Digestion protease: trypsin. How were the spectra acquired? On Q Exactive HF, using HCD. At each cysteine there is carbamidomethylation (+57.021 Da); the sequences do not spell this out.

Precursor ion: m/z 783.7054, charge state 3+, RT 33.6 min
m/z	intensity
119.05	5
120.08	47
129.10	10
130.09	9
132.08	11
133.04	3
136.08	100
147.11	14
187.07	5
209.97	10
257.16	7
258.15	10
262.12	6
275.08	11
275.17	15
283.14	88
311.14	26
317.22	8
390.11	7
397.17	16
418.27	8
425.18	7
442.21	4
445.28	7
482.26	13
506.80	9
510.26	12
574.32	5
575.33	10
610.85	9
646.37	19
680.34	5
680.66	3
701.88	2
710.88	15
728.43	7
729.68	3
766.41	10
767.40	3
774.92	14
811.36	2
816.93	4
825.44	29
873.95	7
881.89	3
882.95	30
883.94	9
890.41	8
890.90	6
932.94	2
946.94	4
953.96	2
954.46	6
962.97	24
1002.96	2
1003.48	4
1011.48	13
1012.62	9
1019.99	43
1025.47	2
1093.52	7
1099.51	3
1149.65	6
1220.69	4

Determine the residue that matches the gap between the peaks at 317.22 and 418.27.
Measured gap 101.05 versus residue mass 101.05: a match to threonine (T).

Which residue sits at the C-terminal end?
Lysine (K)

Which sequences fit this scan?
YFNCDTQEAAHGRAPAAATGIK, probability 99%

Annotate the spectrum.
136.08: Imm-Y
283.14: a2
120.08: Imm-F
1019.99: y20^2
882.95: y18^2
825.44: y17^2
311.14: b2
962.97: y19^2
646.37: y14^2
710.88: y15^2
774.92: y16^2
147.11: y1
1011.48: y20-NH3^2
275.08: internal NC
575.33: y12^2
129.10: y1-H2O
766.41: y16-NH3^2
506.80: y11^2
610.85: y13^2
130.09: y1-NH3
317.22: y3
418.27: y4
728.43: y8
1093.52: y21^2
873.95: y18-H2O^2
425.18: b3
390.11: internal NCD
262.12: internal FN
954.46: y19-NH3^2
1149.65: y12
1220.69: y13
816.93: y17-NH3^2
133.04: Imm-C(cam)
701.88: y15-H2O^2
811.36: b14^2
953.96: y19-H2O^2

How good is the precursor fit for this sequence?
m/z calculated: 783.7062. Resulting error: -1.0 ppm.

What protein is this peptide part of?
Ferredoxin/flavodoxin oxidoreductase,beta subunit (CD630_01170, Q18CK7), residues 59 to 80.

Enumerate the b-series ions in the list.
b2, b3 and b14.

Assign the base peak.
For m/z 136.08, the assignment is Imm-Y: the immonium ion of tyrosine.